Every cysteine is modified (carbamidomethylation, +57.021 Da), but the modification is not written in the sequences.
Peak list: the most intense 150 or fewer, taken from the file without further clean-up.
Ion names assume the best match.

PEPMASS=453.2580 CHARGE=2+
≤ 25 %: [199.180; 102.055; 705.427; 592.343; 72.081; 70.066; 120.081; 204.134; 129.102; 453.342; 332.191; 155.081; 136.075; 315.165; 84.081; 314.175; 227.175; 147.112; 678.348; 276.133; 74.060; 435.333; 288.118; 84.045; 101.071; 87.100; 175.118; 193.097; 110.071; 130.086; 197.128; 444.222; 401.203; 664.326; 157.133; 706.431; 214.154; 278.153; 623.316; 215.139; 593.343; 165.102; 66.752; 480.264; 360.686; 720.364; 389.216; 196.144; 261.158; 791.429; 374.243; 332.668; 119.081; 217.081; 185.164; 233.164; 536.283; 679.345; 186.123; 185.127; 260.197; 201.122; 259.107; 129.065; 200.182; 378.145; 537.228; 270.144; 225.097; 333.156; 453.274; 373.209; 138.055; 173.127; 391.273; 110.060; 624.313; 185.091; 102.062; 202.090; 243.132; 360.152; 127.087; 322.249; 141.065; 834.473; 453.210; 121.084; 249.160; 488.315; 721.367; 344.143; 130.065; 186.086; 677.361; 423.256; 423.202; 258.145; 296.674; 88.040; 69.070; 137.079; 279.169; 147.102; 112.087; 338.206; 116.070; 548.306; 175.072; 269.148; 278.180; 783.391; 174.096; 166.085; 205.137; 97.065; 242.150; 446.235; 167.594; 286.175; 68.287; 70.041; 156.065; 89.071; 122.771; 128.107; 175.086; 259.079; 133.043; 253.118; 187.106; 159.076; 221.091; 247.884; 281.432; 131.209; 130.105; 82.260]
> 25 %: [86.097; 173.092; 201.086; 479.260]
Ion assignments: 147.112 y1; 204.134 y2; 332.191 y3; 479.260 y4; 592.343 y5; 296.674 y5^2; 705.427 y6; 834.473 y7; 201.086 b2; 129.102 y1-18; 130.086 y1-17; 186.123 y2-18; 187.106 y2-17; 315.165 y3-17; 173.092 a2; 286.175 a3; 186.086 int QG; 199.180 int LL-28; 215.139 int EL-28; 227.175 int LL; 233.164 int LF-28; 243.132 int EL; 261.158 int LF; 276.133 int FQ; 333.156 int FQG; 374.243 int LLF; 389.216 int LFQ; 446.235 int LFQG; 84.045 imm E-18; 84.081 imm K-17; 86.097 imm L/I; 101.071 imm Q; 102.055 imm E; 120.081 imm F; 87.100 imm L/I iso1; 121.084 imm F iso1; 130.105 y1-18 iso1; 174.096 a2 iso1; 200.182 int LL-28 iso1; 202.090 b2 iso1; 205.137 y2 iso1; 480.264 y4 iso1; 593.343 y5 iso1; 706.431 y6 iso1
Assignment: AELLFQGK
Confidence: confident
Also possible: none in contention
Modifications: none | Formula: C42H68N10O12 | Monoisotopic mass: 904.5018 Da | Error: -0.4 ppm | Backbone bonds with an ion: 7 of 7 | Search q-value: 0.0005 | Protein match: Hexokinase-2 (Hk2, O08528) | Position in protein: 316-323 | Precursor neutral mass: 904.501 Da | Order not fixed by the main ion series: none

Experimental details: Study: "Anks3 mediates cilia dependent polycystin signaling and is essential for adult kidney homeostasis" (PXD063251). The sample under study is from Mus musculus. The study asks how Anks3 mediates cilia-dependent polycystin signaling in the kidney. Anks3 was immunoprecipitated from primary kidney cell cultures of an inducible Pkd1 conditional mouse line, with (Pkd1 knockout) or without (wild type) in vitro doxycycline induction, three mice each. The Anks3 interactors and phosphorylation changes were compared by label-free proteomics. Sample details: strain: Pkd1 flox/flox; Pax8rtTA; TetOCre; material: primary kidney cell culture; extract: anti-Anks3 immunoprecipitate, 75 kDa gel band. Cleaved with trypsin. Acquired on Q Exactive Plus.